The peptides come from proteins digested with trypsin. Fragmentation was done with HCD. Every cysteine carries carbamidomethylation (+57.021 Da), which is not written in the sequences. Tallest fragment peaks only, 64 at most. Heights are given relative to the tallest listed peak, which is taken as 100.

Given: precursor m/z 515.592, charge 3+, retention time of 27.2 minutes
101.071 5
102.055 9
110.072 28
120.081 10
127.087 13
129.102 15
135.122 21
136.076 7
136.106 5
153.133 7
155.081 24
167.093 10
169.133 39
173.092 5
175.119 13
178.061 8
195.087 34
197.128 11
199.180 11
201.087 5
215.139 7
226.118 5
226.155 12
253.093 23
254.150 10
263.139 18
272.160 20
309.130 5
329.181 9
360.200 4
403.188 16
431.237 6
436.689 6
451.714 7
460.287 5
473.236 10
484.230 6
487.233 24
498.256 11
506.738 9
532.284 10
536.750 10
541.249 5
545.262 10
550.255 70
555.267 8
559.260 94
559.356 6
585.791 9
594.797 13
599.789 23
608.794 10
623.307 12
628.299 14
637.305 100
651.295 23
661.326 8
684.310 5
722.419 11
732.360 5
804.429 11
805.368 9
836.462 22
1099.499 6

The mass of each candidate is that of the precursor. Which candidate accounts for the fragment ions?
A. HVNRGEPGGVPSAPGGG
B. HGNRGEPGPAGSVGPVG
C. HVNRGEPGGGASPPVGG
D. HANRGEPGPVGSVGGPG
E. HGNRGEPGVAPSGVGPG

B: HGNRGEPGPAGSVGPVG.

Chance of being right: 99%
Identified fragments: 637.31 (b_14^2), 559.26 (b_12^2), 550.26 (b_12-H2O^2), 169.13 (internal PV-CO), 195.09 (b_2), 110.07 (immonium H), 487.23 (b_10^2), 155.08 (internal PG), 651.30 (b_6), 599.79 (b_13-H2O^2), 272.16 (y_3), 403.19 (b_8^2), 628.30 (b_14-H2O^2), 127.09 (internal PG-CO), 197.13 (internal PV), 167.09 (a_2), 608.79 (b_13^2), 254.15 (y_3-H2O), 805.37 (b_8), 506.74 (b_11-H2O^2), 102.06 (immonium E), 329.18 (y_4), 451.71 (b_9^2), 1099.50 (b_12-H2O), 309.13 (b_3), 226.12 (internal GPA)